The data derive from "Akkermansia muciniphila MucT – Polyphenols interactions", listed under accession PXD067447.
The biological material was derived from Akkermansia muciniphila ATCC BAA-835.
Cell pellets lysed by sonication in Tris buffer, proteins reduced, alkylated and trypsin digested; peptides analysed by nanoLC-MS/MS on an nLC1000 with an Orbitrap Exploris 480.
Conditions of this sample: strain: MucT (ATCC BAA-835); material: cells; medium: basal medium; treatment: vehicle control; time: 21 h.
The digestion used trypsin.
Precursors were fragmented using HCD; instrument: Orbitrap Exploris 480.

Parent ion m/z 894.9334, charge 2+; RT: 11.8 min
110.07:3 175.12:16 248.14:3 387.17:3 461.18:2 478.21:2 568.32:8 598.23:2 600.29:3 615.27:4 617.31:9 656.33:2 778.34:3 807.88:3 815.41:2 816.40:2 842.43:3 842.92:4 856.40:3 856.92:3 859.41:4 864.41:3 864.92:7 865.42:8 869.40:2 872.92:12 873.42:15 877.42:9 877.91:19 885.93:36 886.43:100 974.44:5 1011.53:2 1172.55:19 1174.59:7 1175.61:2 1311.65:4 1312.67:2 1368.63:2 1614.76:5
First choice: QFQGRPTPVYHC[Propionamide]ER (0.40); or none of these (0.60)
Labelled peaks: 110.07 H immonium; 175.12 y1; 248.14 a2; 387.17 b3-NH3; 461.18 y3-NH3; 478.21 y3; 598.23 y4-NH3; 600.29 b5-NH3; 615.27 y4; 617.31 b5; 656.33 b11++; 778.34 y5; 807.88 b13++; 815.41 b7; 885.93 p-H2O++; 886.43 p-NH3++; 974.44 y7; 1011.53 b9; 1172.55 y9; 1174.59 b10; 1311.65 b11; 1368.63 y11-NH3; 1614.76 b13